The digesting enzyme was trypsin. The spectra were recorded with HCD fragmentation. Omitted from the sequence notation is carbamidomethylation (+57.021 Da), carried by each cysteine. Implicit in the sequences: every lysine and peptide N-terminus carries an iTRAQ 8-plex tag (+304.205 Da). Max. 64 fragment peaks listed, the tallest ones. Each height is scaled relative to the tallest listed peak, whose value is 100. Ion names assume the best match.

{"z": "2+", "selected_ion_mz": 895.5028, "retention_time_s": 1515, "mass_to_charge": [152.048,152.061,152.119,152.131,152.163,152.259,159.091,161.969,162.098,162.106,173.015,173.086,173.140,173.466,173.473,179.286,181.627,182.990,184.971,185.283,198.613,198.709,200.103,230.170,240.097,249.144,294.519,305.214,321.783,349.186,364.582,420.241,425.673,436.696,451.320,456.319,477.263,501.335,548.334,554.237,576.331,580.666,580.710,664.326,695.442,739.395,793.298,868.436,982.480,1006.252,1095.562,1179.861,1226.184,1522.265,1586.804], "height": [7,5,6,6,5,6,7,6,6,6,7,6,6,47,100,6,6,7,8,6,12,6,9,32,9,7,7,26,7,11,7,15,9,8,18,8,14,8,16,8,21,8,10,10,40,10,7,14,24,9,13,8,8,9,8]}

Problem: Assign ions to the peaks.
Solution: intact tag at 305.214 | b1 at 420.241 | y1 at 451.320 | b2 at 477.263 | a3 at 548.334 | b3 at 576.331 | y3 at 695.442 | b4 at 739.395 | b5 at 868.436 | b6 at 982.480 | b7 at 1095.562

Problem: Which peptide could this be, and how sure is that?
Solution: DGVYENIPFK
Confidence: 0.99
Next best: n/a

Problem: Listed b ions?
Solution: b1, b2, b3, b4, b5, b6 and b7.

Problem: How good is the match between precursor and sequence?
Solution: Calculation gives m/z 895.5009, hence an error of +2.2 ppm.

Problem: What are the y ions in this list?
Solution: y1 and y3.

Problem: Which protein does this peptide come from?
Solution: Cytochrome c oxidase subunit 8, mitochondrial (COX8, P04039), residues 32 to 41.